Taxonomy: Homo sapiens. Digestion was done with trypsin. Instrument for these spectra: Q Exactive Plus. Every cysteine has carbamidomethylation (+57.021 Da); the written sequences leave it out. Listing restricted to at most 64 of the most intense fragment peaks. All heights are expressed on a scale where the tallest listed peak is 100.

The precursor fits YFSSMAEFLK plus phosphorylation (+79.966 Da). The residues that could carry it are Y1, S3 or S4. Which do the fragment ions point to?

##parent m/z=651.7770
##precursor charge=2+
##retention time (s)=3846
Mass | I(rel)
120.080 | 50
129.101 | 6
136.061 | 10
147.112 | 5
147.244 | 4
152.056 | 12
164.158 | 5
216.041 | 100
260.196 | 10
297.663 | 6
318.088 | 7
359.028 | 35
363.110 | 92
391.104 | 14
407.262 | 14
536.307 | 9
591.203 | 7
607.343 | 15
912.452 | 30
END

The peptide is Y[Phospho]FSSMAEFLK; the site is Y1. The modification must be on Y1, not on S3, to fit b_2 at 391.104 and y_8 at 912.452. Ion evidence (b_2 at 391.104 and y_8 at 912.452) fits Y1, not S4.

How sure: almost certain
Annotation:
147.112,y_1
260.196,y_2
407.262,y_3
536.307,y_4
607.343,y_5
912.452,y_8
391.104,b_2
129.101,y_1-18
216.041,a_1
363.110,a_2
120.080,F immonium